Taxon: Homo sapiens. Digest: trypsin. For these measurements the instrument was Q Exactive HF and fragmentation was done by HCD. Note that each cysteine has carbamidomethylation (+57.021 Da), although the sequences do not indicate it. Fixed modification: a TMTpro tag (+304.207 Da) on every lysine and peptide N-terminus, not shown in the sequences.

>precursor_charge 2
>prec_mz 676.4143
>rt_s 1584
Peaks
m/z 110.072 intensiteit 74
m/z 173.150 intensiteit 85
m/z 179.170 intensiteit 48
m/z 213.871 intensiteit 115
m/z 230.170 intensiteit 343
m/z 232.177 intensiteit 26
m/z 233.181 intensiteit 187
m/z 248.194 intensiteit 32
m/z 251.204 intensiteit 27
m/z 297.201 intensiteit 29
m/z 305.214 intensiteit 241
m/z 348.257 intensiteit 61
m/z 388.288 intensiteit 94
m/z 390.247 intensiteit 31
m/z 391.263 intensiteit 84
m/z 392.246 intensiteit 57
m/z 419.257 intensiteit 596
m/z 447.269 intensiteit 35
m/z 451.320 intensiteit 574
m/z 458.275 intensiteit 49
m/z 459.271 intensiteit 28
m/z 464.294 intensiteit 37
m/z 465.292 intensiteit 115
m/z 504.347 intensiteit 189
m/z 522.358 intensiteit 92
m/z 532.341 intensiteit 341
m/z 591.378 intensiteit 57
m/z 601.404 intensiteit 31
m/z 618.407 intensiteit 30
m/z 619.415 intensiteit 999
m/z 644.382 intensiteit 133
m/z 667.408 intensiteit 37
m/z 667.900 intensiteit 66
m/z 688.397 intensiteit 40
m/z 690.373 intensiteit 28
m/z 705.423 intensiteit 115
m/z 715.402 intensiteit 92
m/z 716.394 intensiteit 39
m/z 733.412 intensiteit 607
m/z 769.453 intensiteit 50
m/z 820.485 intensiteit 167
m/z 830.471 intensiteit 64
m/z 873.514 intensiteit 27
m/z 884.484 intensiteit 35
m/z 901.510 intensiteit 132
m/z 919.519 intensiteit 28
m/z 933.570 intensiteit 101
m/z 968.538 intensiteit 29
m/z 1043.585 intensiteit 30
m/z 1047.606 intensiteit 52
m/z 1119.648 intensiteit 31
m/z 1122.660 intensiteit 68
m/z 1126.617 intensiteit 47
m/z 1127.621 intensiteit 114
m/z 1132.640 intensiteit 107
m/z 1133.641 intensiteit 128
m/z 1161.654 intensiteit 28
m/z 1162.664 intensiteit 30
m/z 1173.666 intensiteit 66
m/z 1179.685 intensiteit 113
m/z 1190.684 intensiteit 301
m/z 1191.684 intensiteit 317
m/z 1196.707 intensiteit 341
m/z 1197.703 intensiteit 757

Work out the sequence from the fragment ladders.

Precursor m/z 676.4143 at 2+ works out to 1350.814 Da neutral mass.

Here is the y series, read from the C-terminus and starting from water plus a proton (19.018):
y1 451.320: +432.302 = K(+304.21)
y2 522.358: +71.038 = A
y3 619.415: +97.057 = P
y5 820.485: +201.070 = possibly N + S (order not shown)
y6 933.570: +113.085 = L/I
From the last y ion to the intact peptide (MH+): 418.25 = N with the terminal +304.21

b series (read from the N-terminus; start 1.007, a proton):
b1 419.257: +418.250 = N with the terminal +304.21
b2 532.341: +113.084 = L/I
b4 733.412: +201.071 = possibly N + S (order not shown)
b5 830.471: +97.059 = P
b6 901.510: +71.039 = A
What remains between the final b ion and the whole peptide (MH+, less water)? 432.30 = K(+304.21)

Partial sequence: NL<201.071>PAK. Any L could be I.

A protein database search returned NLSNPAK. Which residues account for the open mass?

SN weighs 201.075, for the gap of 201.071.
Whole peptide: calculated 1350.812 Da, measured 1350.814.

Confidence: fairly confident, 90%
Fragment ions: 305.214 intact tag | 391.263 a1 | 419.257 b1 | 451.320 y1 | 504.347 a2 | 522.358 y2 | 532.341 b2 | 591.378 a3 | 601.404 y3-H2O | 619.415 y3 | 667.408 precursor-H2O^2 | 667.900 precursor-NH3^2 | 705.423 a4 | 715.402 b4-H2O | 716.394 b4-NH3 | 733.412 b4 | 820.485 y5 | 830.471 b5 | 873.514 a6 | 884.484 b6-NH3 | 901.510 b6 | 933.570 y6